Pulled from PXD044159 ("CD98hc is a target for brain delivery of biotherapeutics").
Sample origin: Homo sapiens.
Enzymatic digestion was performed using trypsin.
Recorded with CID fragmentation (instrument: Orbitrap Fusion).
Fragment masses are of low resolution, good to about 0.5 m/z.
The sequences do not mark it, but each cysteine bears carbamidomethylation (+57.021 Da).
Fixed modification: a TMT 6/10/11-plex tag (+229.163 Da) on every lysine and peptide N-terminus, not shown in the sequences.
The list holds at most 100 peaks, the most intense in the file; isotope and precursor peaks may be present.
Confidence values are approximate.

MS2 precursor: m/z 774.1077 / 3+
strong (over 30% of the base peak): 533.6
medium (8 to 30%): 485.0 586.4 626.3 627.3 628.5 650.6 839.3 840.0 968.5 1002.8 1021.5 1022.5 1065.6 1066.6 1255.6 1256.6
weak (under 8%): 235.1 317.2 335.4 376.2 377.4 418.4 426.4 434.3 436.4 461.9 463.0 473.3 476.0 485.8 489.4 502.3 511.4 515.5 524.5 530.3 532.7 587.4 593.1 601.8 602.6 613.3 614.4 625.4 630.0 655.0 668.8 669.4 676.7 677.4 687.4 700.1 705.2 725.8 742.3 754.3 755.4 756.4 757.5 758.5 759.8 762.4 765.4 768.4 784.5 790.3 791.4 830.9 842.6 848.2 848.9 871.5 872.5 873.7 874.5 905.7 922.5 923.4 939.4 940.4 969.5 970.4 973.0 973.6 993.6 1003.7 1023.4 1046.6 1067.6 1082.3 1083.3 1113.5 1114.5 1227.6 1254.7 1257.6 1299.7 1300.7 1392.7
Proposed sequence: SPPDQPAVPHPPPSTPIK (prob. 0.99)
PTMs: only the fixed ones; Error: +0.9 ppm; Intensity explained: 73%; Backbone bonds with an ion: 11 of 17; Protein: Alpha-adducin (ADD1, P35611); Location: 600-617; Protein's organism: Homo sapiens
Annotation: 317.2 [b1], 376.2 [y1], 436.4 [y6++], 533.6 [y8++], 586.4 [y3], 587.4 [y3 isotope], 626.3 [b4], 627.3 [b4 isotope], 628.5 [b10++], 650.6 [y10++], 676.7 [b11++], 687.4 [y4], 754.3 [b5], 755.4 [b5 isotope], 757.5 [y5-NH3], 758.5 [y5-NH3 isotope], 839.3 [y14-H2O++ or y14-NH3++], 848.2 [y14++], 871.5 [y6], 872.5 [y6 isotope], 922.5 [b7], 923.4 [b7 isotope], 968.5 [y7], 969.5 [y7 isotope], 1002.8 [y17++], 1021.5 [b8], 1022.5 [b8 isotope], 1065.6 [y8], 1066.6 [y8 isotope], 1255.6 [b10], 1256.6 [b10 isotope], 1299.7 [y10], 1300.7 [y10 isotope]